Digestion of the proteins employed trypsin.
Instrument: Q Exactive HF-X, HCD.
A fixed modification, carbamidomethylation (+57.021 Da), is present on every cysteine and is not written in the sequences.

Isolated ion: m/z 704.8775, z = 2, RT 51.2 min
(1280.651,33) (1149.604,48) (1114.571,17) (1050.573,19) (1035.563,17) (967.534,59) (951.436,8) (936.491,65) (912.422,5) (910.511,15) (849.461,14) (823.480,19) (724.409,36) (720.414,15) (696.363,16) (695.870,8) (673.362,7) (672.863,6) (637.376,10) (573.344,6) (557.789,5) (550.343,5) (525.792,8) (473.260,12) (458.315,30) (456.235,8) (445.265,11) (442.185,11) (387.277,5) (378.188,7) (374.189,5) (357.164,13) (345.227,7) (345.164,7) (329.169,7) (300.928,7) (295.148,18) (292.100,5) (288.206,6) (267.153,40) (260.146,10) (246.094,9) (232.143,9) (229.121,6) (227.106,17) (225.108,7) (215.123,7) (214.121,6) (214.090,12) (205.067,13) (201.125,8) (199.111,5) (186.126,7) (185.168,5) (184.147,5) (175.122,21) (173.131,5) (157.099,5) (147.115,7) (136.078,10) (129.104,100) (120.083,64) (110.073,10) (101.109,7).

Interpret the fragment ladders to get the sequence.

The precursor at m/z 704.8775, charge 2+, has a neutral mass of 1407.740 Da.

We read the y series from the C-terminus, starting from water plus a proton (19.018):
y1 175.122: +156.104 = R
y2 232.143: +57.021 = G
y3 345.227: +113.084 = L/I
y4 458.315: +113.088 = L/I
y5 573.344: +115.029 = D
y6 720.414: +147.070 = F
y7 849.461: +129.047 = E
y8 936.491: +87.030 = S
y9 1035.563: +99.072 = V
y10 1149.604: +114.041 = N
y11 1280.651: +131.047 = M
The gap from the last y ion to the whole peptide (MH+) is 128.10, which corresponds to K

b ladder as read from the N-terminus, with a proton (1.007) as the base:
b2 260.146: +259.139 = a gap that fits K + M (order open)
b3 374.189: +114.043 = N
b4 473.260: +99.071 = V
b? 951.436: +478.176 = an open gap

KMNVSEFDILGR matches; calculated mass 1407.718 Da. These steps cannot tell L from I.

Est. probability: 99%
Marked peaks: a1 = 101.109, imm. F = 120.083, y1 = 175.122, internal-NV-CO = 186.126, internal-DI-CO = 201.125, internal-NV = 214.121, internal-DI = 229.121, y2 = 232.143, internal-MN = 246.094, b2 = 260.146, internal-MNV = 345.164, y3 = 345.227, b3-NH3 = 357.164, b3 = 374.189, a4 = 445.265, b4-NH3 = 456.235, y4 = 458.315, b4 = 473.260, y5 = 573.344, precursor-H2O^2 = 695.870, precursor-NH3^2 = 696.363, y6 = 720.414, y7 = 849.461, y8 = 936.491, b8 = 951.436, y9 = 1035.563, y10 = 1149.604, y11 = 1280.651